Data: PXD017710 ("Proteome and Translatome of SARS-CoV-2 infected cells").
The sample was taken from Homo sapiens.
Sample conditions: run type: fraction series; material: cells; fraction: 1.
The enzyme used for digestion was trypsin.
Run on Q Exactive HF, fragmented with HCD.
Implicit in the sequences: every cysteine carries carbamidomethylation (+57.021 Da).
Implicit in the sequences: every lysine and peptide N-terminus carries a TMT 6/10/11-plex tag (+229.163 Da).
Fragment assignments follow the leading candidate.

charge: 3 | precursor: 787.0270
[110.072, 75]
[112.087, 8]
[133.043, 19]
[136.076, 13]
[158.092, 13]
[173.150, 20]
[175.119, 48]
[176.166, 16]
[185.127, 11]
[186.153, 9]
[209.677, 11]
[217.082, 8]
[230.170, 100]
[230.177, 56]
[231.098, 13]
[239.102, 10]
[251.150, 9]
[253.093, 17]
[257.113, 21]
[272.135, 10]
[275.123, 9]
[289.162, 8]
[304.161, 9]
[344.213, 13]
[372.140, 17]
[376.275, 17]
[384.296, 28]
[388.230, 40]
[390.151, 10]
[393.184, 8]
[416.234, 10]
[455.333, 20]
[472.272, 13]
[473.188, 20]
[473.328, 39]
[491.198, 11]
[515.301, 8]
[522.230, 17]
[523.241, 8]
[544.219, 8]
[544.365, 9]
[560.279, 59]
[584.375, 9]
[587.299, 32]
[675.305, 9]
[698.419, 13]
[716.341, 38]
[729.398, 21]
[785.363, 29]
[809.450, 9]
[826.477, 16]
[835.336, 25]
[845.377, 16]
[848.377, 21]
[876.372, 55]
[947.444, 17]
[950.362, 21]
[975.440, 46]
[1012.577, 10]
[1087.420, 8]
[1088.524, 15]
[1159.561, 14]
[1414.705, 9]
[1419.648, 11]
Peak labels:
ion	m/z
y1	175.119
y2	289.162
y3	388.230
y5	560.279
y6	675.305
y7	835.336
y8	950.362
y9	1087.420
y9^2	544.219
b1	344.213
b2	472.272
b3	587.299
b4	716.341
b5	876.372
b6	975.440
b7	1088.524
b8	1159.561
y1-17	158.092
y2-17	272.135
a5	848.377
a6	947.444
internal IA	185.127
internal LH	251.150
internal HD	253.093
immonium H	110.072
immonium R-17	112.087
immonium C(cam)	133.043
cleaved tag	230.170
Top candidate: NQDECVIALHDCN[+0.9840]GDVNR, 0.99
Calculated monoisotopic mass: 2358.0531 Da | Precursor error: +2.6 ppm | Intensity explained: 57% | Bonds covered: 16 of 17 | Taxon: Homo sapiens | Measured neutral mass: 2358.059 Da | Order taken from the database: G14-D15